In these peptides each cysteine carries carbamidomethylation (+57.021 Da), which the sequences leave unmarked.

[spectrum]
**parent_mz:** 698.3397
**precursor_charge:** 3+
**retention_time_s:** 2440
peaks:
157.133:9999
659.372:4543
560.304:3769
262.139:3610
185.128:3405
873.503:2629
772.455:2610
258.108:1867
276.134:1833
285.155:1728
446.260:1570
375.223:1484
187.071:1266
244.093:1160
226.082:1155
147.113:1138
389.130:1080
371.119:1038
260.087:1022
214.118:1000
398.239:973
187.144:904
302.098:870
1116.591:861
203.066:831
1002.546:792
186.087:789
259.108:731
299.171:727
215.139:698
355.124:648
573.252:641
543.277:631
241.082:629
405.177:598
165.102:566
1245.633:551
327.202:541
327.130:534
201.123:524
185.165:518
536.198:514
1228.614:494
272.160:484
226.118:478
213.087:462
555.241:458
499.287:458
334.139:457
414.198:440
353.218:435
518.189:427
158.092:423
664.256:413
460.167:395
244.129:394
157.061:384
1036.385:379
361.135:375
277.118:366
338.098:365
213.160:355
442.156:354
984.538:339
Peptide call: AISDGEFQENETLVNAIDK, 0.99
Elemental formula: C89H141N23O35
Precursor error: +0.6 ppm
Share of listed intensity explained: 88%
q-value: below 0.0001
Protein match: 2,3-bisphosphoglycerate-independent phosphoglycerate mutase (gpmI, B6EHF5)
Species: Aliivibrio salmonicida
Stretches of unproven order: A1-I2, D4-E6, F7-Q8
Labelled peaks: y1 at 147.113, a2 at 157.133, NA-CO internal at 158.092, b2 at 185.128, LV-CO internal at 185.165, NA internal at 186.087, GE internal at 187.071, TL-CO internal at 187.144, IS internal at 201.123, SD internal at 203.066, LV internal at 213.160, VN internal at 214.118, TL internal at 215.139, EN-H2O internal at 226.082, EN internal at 244.093, y2-H2O at 244.129, QE internal at 258.108, EF-H2O internal at 259.108, SDG internal at 260.087, y2 at 262.139, b3 at 272.160, FQ internal at 276.134, EF internal at 277.118, VNA internal at 285.155, NAI internal at 299.171, DGE internal at 302.098, LVN internal at 327.202, GEF internal at 334.139, y3 at 375.223, SDGE internal at 389.130, LVNA internal at 398.239, EFQ internal at 405.177, NAID internal at 414.198, y4 at 446.260, y5-NH3 at 543.277, b6-H2O at 555.241, y5 at 560.304, b6 at 573.252, y6 at 659.372, y7 at 772.455, y8 at 873.503, y9-H2O at 984.538, y9 at 1002.546, y10 at 1116.591, y11-NH3 at 1228.614, y11 at 1245.633

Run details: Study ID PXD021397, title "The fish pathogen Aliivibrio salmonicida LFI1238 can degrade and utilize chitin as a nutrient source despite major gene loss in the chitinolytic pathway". The analysed material came from Aliivibrio salmonicida LFI1238. The sample: strain: LFI1238; medium: minimal medium with 1% beta-chitin as sole carbon source; time: mid-exponential phase. Enzyme used for proteolysis: trypsin. Acquired on Q Exactive with HCD.